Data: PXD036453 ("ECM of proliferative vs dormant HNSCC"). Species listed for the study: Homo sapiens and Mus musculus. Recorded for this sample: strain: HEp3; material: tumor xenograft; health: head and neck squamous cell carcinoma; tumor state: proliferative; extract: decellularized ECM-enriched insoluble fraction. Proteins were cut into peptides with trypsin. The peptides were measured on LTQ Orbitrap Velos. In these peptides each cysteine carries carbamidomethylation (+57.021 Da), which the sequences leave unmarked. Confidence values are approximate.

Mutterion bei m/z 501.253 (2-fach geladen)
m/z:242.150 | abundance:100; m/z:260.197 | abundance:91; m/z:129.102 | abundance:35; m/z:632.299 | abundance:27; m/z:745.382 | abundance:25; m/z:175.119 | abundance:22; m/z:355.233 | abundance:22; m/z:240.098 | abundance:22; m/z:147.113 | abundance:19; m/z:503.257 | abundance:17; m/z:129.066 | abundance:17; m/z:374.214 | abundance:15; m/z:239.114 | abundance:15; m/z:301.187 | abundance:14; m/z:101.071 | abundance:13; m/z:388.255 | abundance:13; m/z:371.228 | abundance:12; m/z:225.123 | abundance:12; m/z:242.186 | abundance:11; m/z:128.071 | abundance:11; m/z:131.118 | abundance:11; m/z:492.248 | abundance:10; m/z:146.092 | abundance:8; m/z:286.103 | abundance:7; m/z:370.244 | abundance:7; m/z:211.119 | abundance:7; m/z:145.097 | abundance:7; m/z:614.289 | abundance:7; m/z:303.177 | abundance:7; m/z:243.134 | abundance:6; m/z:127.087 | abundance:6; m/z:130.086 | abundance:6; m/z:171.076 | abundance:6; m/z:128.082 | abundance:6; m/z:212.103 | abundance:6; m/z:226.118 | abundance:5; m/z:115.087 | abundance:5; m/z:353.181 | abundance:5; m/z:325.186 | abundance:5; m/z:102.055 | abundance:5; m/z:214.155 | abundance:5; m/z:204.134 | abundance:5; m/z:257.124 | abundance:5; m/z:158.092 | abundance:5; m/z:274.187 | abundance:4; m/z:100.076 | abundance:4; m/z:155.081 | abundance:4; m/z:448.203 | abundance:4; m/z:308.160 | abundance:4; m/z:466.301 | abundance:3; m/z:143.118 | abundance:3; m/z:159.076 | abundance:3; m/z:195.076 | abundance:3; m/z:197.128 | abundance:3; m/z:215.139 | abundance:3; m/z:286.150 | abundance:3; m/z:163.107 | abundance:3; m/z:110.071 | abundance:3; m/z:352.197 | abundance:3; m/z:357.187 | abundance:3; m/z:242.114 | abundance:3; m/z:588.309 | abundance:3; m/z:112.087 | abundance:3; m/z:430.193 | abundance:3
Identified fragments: y1 = 175.119, y2 = 303.177, y3 = 374.214, y4 = 503.257, y5 = 632.299, y6 = 745.382, b2 = 257.124, y1-NH3 = 158.092, y2-NH3 = 286.150, y3-NH3 = 357.187, y5-H2O = 614.289, b2-H2O = 239.114, b2-NH3 = 240.098, b3-H2O = 352.197, b3-NH3 = 353.181, a1 = 101.071, precursor-H2O²⁺ = 492.248, imm(E) = 102.055, imm(R-NH3) = 112.087
Plausible peptides:
  QQLEEAQR: 99%
Molecular formula: C40H68N14O16 | Calculated monoisotopic mass: 1000.4938 Da | Explained intensity: 29% | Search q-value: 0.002 | Neutral mass: 1000.491 Da